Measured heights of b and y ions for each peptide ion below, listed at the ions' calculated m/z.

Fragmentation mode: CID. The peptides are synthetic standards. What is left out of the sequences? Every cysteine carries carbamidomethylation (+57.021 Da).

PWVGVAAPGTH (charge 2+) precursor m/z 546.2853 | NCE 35
156.077 0.07 y1, 241.622 0.03 y5 2+, 257.124 0.05 y2, 284.139 0.87 b2, 314.146 0.03 y3,
326.674 0.03 y7 2+, 355.185 0.03 y8 2+, 383.208 0.49 b3, 404.719 0.03 y9 2+, 411.199 0.98 y4,
440.229 0.22 b4, 482.236 0.46 y5, 497.759 0.13 y10 2+, 539.298 0.28 b5, 553.273 0.21 y6,
610.335 0.28 b6, 652.341 0.26 y7, 681.372 0.38 b7, 709.363 0.97 y8, 778.425 0.01 b8,
808.431 1.00 y9, 835.446 0.03 b9, 936.494 0.19 b10, 994.510 0.04 y10

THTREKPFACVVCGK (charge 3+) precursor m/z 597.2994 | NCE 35
204.134 0.08 y2, 232.120 0.03 y4 2+, 239.114 0.30 b2, 248.635 0.02 b4 2+, 313.156 0.01 b5 2+,
340.162 0.04 b3, 361.670 0.03 y6 2+, 364.165 0.35 y3, 377.204 0.18 b6 2+, 397.188 0.02 y7 2+,
425.730 0.09 b7 2+, 463.233 0.32 y4, 470.723 0.02 y8 2+, 496.263 0.10 b4, 499.264 0.33 b8 2+,
519.249 0.92 y9 2+, 534.783 0.41 b9 2+, 562.302 0.49 y5, 583.296 0.40 y10 2+, 614.798 0.11 b10 2+,
625.305 0.13 b5, 647.818 0.03 y11 2+, 664.332 0.33 b11 2+, 713.867 0.45 b12 2+, 722.332 0.59 y6,
725.868 0.08 y12 2+, 753.400 0.81 b6, 776.392 1.00 y13 2+, 793.370 0.83 y7, 822.393 0.29 b14 2+,
844.922 0.02 y14 2+, 850.453 0.01 b7, 940.438 0.22 y8, 997.521 0.04 b8, 1037.491 0.24 y9,
1068.558 0.02 b9

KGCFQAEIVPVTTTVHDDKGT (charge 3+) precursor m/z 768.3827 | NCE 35
268.122 0.01 y5 2+, 305.182 0.03 y3, 311.144 0.02 b5 2+, 336.651 0.02 y6 2+, 346.154 0.01 b3,
346.663 0.02 b6 2+, 386.185 0.05 y7 2+, 411.184 0.06 b7 2+, 420.209 0.06 y4, 436.709 0.03 y8 2+,
467.726 0.07 b8 2+, 487.233 0.05 y9 2+, 493.223 0.03 b4, 517.260 0.08 b9 2+, 535.236 0.10 y5,
537.757 0.09 y10 2+, 565.787 0.09 b10 2+, 587.291 0.05 y11 2+, 615.321 0.08 b11 2+, 621.281 0.07 b5,
635.817 0.91 y12 2+, 665.845 0.09 b12 2+, 672.295 0.32 y6, 685.352 0.16 y13 2+, 692.318 0.10 b6,
716.369 0.10 b13 2+, 741.894 0.23 y14 2+, 806.415 0.05 y15 2+, 816.427 0.03 b15 2+, 821.361 0.31 b7,
872.411 0.15 y8, 884.956 0.11 b16 2+, 905.963 0.04 y17 2+, 934.445 0.58 b8, 942.470 0.24 b17 2+,
973.458 0.17 y9, 979.497 0.04 y18 2+, 999.983 0.18 b18 2+, 1033.514 1.00 b9, 1059.512 0.02 y19 2+,
1064.031 0.20 b19 2+, 1074.506 0.21 y10, 1088.023 0.20 y20 2+, 1092.541 0.07 b20 2+, 1130.566 0.02 b10,
1173.575 0.04 y11, 1229.635 0.07 b11, 1270.627 0.44 y12, 1330.682 0.03 b12, 1631.846 0.02 b15

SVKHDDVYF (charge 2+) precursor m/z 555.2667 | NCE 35
166.086 0.05 y1, 187.108 0.03 b2, 329.150 0.34 y2, 341.661 0.01 b6 2+, 391.196 0.06 b7 2+,
428.218 0.01 y3, 452.262 0.01 b4, 462.217 0.07 y7 2+, 472.727 1.00 b8 2+, 511.751 0.01 y8 2+,
567.289 0.03 b5, 682.315 0.09 b6, 781.384 0.50 b7, 795.331 0.03 y6, 923.426 0.09 y7,
944.447 0.17 b8

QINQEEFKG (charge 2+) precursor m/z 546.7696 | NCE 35
204.134 0.49 y2, 240.626 0.01 y4 2+, 242.150 0.19 b2, 351.203 1.00 y3, 356.193 0.16 b3,
369.177 0.03 y6 2+, 426.198 0.51 y7 2+, 480.245 0.57 y4, 482.740 0.02 y8 2+, 484.251 0.11 b4,
509.254 0.12 b8 2+, 609.288 0.74 y5, 613.294 0.06 b5, 737.346 0.29 y6, 742.337 0.22 b6,
851.389 0.95 y7, 889.405 0.25 b7, 964.473 0.03 y8

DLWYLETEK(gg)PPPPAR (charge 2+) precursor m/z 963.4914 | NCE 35
415.198 0.03 b3, 440.262 0.04 y4, 537.314 0.06 y5, 578.261 0.04 b4, 634.367 1.00 y6,
691.345 0.05 b5, 756.396 0.02 y12 2+, 792.391 0.02 b12 2+, 820.388 0.08 b6, 849.436 0.04 y13 2+,
876.505 0.16 y7, 921.435 0.08 b7, 1005.548 0.06 y8, 1050.478 0.08 b8, 1106.595 0.11 y9,
1235.638 0.08 y10, 1292.616 0.24 b9, 1348.722 0.05 y11, 1389.668 0.01 b10, 1511.785 0.01 y12,
1751.864 0.01 b14

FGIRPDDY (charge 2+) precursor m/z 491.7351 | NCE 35
182.081 0.40 y1, 205.097 0.21 b2, 297.108 0.18 y2, 318.181 0.07 b3, 343.685 0.01 b6 2+,
389.690 0.04 y6 2+, 401.198 0.51 b7 2+, 412.135 0.02 y3, 418.201 0.03 y7 2+, 474.282 1.00 b4,
509.188 0.63 y4, 571.335 0.02 b5, 665.289 0.58 y5, 686.362 0.30 b6, 778.373 0.40 y6,
801.389 0.83 b7, 835.394 0.34 y7

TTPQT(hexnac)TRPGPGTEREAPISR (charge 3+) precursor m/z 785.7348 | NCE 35
414.738 0.13 y7 2+, 472.288 0.03 y4, 543.325 0.20 y5, 606.820 0.07 y11 2+, 672.367 0.10 y6,
683.857 0.37 y13 2+, 761.908 0.03 y14 2+, 764.368 0.03 b13 2+, 833.389 0.07 b6, 842.418 0.03 b14 2+,
906.940 0.17 b15 2+, 989.490 0.13 b7, 990.985 0.07 b17 2+, 1047.527 0.30 b18 2+, 1058.559 0.10 y9,
1077.051 1.00 y18 2+, 1091.043 0.23 b19 2+, 1527.729 0.07 b13

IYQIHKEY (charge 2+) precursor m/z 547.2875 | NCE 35
182.081 0.02 y1, 277.155 0.22 b2, 392.229 0.05 b6 2+, 405.213 0.15 b3, 409.214 0.37 y6 2+,
439.219 0.22 y3, 456.751 0.49 b7 2+, 490.745 1.00 y7 2+, 518.297 0.07 b4, 576.278 0.15 y4,
655.356 0.10 b5, 689.362 0.44 y5, 783.451 0.12 b6, 817.420 0.34 y6, 980.484 0.07 y7

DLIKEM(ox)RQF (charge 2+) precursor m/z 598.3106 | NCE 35
229.118 0.42 b2, 294.145 0.03 y2, 342.202 0.18 b3, 427.713 0.82 y6 2+, 450.246 0.12 y3,
451.742 0.23 b7 2+, 470.297 0.03 b4, 484.255 1.00 y7 2+, 515.771 0.25 b8 2+, 540.797 0.74 y8 2+,
726.324 0.86 y5, 746.375 0.03 b6, 854.419 0.66 y6, 902.476 0.06 b7, 967.503 0.09 y7,
1030.535 0.06 b8

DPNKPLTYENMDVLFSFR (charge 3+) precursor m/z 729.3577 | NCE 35
322.187 0.12 y2, 327.130 0.02 b3, 383.708 0.02 b7 2+, 409.219 0.42 y3, 442.237 0.03 y7 2+,
455.225 0.15 b4, 465.240 0.03 b8 2+, 507.758 0.04 y8 2+, 529.761 0.07 b9 2+, 552.278 0.02 b5,
556.288 1.00 y4, 564.779 0.07 y9 2+, 586.783 0.15 b10 2+, 629.300 0.11 y10 2+, 652.303 0.38 b11 2+,
665.362 0.20 b6, 669.372 0.90 y5, 709.816 0.62 b12 2+, 710.832 0.50 y11 2+, 759.351 0.29 b13 2+,
761.356 0.05 y12 2+, 766.409 0.16 b7, 768.440 0.28 y6, 815.893 0.41 b14 2+, 817.898 0.07 y13 2+,
866.424 0.18 y14 2+, 883.467 0.63 y7, 889.427 0.46 b15 2+, 929.473 0.15 b8, 930.472 0.20 y15 2+,
932.943 0.16 b16 2+, 987.493 0.08 y16 2+, 1006.477 0.13 b17 2+, 1014.508 0.13 y8, 1036.020 0.02 y17 2+,
1058.515 0.10 b9, 1128.551 0.10 y9, 1172.558 0.05 b10, 1257.593 0.03 y10, 1303.599 0.02 b11,
1418.626 0.01 b12, 1420.657 0.01 y11

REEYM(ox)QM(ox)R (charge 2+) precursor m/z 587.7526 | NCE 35
175.119 0.04 y1, 286.151 0.02 b2, 380.659 0.01 y5 2+, 415.194 0.13 b3, 427.179 0.03 b6 2+,
445.181 0.07 y6 2+, 450.213 0.01 y3, 500.697 0.04 b7 2+, 509.702 0.20 y7 2+, 578.257 1.00 b4,
725.292 0.04 b5, 760.312 0.14 y5, 853.351 0.04 b6, 889.354 0.05 y6, 1000.386 0.07 b7,
1018.397 0.05 y7